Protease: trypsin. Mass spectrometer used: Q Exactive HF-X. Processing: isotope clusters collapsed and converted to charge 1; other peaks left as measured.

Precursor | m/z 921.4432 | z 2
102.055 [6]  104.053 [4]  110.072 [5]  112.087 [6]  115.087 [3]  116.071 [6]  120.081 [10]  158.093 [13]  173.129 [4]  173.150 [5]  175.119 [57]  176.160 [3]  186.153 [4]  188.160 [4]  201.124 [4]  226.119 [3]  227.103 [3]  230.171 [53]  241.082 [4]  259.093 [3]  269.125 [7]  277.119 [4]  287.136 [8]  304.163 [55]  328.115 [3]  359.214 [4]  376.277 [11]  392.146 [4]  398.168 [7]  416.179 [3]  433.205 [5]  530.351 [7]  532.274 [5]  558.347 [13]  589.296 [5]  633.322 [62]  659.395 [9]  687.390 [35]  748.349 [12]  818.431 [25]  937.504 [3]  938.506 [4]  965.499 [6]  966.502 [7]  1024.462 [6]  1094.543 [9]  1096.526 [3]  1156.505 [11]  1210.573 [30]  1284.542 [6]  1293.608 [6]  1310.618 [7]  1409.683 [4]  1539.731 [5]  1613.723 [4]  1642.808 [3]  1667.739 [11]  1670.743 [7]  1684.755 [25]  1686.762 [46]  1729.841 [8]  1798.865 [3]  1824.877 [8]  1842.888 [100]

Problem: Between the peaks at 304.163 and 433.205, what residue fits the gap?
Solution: The gap equals 129.042 and corresponds to glutamate (E), which has a residue mass of 129.043.

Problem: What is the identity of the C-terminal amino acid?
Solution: Arginine, R.

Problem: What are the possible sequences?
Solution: [+42.0106]-ASK[+229.1629]EMFEDTVEER (near certain, 99%)

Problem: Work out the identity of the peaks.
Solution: imm(E) at 102.055, imm(M) at 104.053, imm(R-NH3) at 112.087, imm(F) at 120.081, y1-NH3 at 158.093, internal-TV-CO at 173.129, y1 at 175.119, internal-TV at 201.124, cleaved tag at 230.171, internal-EE-H2O at 241.082, internal-EE at 259.093, internal-FE at 277.119, y2-NH3 at 287.136, y2 at 304.163, internal-FED at 392.146, y3-NH3 at 416.179, y3 at 433.205, a3 at 530.351, y4 at 532.274, b3 at 558.347, y5 at 633.322, a4 at 659.395, b4 at 687.390, y6 at 748.349, b5 at 818.431, a6 at 937.504, b6 at 965.499, b6 iso1 at 966.502, y8 at 1024.462, b7 at 1094.543, y10 at 1284.542, b9 at 1310.618, b10 at 1409.683

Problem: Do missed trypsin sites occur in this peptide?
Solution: Uncut after K3; total 1.